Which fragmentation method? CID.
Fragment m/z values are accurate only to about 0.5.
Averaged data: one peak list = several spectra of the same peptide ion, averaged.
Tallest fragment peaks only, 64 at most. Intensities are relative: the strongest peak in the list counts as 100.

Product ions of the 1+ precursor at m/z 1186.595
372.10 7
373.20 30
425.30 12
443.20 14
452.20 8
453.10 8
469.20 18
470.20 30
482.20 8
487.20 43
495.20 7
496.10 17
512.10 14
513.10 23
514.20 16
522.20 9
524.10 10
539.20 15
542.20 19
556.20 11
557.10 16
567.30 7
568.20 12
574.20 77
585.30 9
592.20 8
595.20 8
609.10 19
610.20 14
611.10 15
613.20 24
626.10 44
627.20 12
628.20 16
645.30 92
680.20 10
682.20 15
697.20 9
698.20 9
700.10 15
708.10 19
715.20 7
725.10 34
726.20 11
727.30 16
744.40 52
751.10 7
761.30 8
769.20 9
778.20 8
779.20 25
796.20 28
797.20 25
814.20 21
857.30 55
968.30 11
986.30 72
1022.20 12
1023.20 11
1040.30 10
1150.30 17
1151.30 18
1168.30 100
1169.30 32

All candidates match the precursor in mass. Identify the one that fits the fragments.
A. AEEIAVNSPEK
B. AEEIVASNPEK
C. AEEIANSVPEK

B, sequence AEEIVASNPEK.

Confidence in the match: confident
Annotated peaks: 373.20 [y3]; 487.20 [y4]; 574.20 [y5]; 645.30 [y6]; 744.40 [y7]; 857.30 [y8]; 986.30 [y9]; 443.20 [b4]; 542.20 [b5]; 613.20 [b6]; 814.20 [b8]; 1040.30 [b10]; 469.20 [y4-H2O]; 470.20 [y4-NH3]; 556.20 [y5-H2O]; 524.10 [b5-H2O]; 595.20 [b6-H2O]; 682.20 [b7-H2O]; 796.20 [b8-H2O]; 585.30 [a6]